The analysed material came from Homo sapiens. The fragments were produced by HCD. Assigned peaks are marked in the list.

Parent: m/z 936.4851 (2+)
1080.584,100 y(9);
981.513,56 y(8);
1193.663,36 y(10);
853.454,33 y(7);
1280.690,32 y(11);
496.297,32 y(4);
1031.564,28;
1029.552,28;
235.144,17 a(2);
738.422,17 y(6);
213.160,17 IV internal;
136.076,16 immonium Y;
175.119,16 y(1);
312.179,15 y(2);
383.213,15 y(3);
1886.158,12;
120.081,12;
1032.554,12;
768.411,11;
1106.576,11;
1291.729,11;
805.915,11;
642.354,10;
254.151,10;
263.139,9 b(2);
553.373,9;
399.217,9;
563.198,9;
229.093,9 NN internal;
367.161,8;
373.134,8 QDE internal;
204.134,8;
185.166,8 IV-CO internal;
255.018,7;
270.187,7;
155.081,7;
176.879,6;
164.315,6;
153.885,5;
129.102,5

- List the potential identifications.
  1) VYNNTSIVQDEILAHR (firm, 99%)

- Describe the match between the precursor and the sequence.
  m/z (calc) = 936.4841; error = +1.0 ppm.

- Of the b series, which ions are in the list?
  b2.

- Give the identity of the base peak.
  The peak at m/z 1080.584 belongs to y(9), i.e. the last 9 residues (VQDEILAHR), charge 1+.